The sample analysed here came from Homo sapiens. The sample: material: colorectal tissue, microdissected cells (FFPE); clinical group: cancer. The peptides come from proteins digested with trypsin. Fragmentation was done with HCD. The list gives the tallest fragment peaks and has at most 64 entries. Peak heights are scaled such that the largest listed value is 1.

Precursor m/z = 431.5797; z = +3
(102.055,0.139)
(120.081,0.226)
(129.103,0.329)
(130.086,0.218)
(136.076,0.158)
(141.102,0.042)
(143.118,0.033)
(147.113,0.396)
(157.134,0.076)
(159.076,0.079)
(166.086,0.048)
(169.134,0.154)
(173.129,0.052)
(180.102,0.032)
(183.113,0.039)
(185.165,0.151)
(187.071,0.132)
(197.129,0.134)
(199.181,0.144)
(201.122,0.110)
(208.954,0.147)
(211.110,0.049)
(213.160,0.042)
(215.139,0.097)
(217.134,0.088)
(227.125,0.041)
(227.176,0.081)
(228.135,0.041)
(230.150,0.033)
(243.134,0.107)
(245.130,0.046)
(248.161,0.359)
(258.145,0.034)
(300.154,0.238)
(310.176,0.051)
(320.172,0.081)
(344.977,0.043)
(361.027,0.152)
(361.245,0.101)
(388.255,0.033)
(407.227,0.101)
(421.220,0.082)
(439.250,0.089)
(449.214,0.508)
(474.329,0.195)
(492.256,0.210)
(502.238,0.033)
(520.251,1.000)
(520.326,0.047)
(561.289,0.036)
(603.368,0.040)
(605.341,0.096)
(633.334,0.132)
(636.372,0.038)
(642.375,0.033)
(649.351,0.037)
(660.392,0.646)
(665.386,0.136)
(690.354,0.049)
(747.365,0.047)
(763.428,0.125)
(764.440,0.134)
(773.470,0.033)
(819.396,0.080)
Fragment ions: y1 (147.113); y2 (248.161); y3 (361.245); y4 (474.329); y5 (603.368); y6 (660.392); y7 (773.470); b2 (320.172); b3 (449.214); b4 (520.251); b5 (633.334); b6 (690.354); b7 (819.396); y1-H2O (129.103); y1-NH3 (130.086); y2-H2O (230.150); y6-H2O (642.375); b4-H2O (502.238); a3 (421.220); a4 (492.256); a5 (605.341); GE-CO internal (159.076); GE internal (187.071); IT-H2O internal (197.129); II-CO internal (199.181); IT internal (215.139); II internal (227.176); EI internal (243.134); LGE internal (300.154); imm E (102.055); imm Y (136.076)
Best candidate: RYEALGEIITK - 0.99
Mods: none
Calculated monoisotopic mass: 1291.7136 Da
Matched intensity: 70%
Bonds covered: 9 of 10
Source protein: Cotranscriptional regulator ARB2A (ARB2A, Q8WUF8)
Taxon: Homo sapiens
Stretches of unproven order: R1-Y2